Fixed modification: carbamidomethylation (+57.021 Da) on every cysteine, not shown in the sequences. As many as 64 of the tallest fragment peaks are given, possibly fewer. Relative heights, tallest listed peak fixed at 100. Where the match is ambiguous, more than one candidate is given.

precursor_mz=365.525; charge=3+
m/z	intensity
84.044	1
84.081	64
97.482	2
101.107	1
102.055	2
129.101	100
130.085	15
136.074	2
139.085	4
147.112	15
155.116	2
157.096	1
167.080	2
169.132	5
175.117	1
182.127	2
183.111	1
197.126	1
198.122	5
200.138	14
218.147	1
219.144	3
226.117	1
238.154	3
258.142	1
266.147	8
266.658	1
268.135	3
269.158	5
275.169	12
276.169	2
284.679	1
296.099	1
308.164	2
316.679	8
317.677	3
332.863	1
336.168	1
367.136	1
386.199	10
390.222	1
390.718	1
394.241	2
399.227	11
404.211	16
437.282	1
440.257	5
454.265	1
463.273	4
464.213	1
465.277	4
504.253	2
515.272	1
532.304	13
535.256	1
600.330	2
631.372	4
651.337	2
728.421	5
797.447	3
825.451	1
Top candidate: AKS(+79.97)PVKEGAK
Posterior probability: 99%
Mods: phosphorylation on S3; Chemical formula: C44H80N13O17P; Calculated mass: 1093.5533 Da; Taxon: Rattus norvegicus; Precursor neutral mass: 1093.553 Da; Order not shown by the fragments: A1-K2
Fragment annotation:
mz,ion
84.044,immonium E-H2O
84.081,immonium K-NH3
101.107,immonium K
102.055,immonium E
129.101,y1-H2O
130.085,y1-NH3
147.112,y1
182.127,b2-H2O
183.111,b2-NH3
200.138,b2
218.147,y2
258.142,y3-NH3
266.658,y5 2+
269.158,b3-H3PO4
275.169,y3
332.863,parent-H3PO4 3+
367.136,b3
386.199,y4-H2O
390.222,b8-H3PO4 2+
399.227,y8-H3PO4 2+
404.211,y4
454.265,int PVKE
463.273,y9-H3PO4 2+
465.277,b5-H3PO4
532.304,y5
631.372,y6
728.421,y7
797.447,y8-H3PO4

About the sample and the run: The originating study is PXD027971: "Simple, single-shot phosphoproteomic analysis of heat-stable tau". Species in the dataset: Macaca mulatta and Rattus norvegicus. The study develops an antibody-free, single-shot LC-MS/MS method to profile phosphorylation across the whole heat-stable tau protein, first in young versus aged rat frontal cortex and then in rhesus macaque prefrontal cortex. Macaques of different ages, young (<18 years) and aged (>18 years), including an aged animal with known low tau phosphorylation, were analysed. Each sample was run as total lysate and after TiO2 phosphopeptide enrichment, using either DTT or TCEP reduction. Digestion was done with trypsin. For these measurements the instrument was Q Exactive.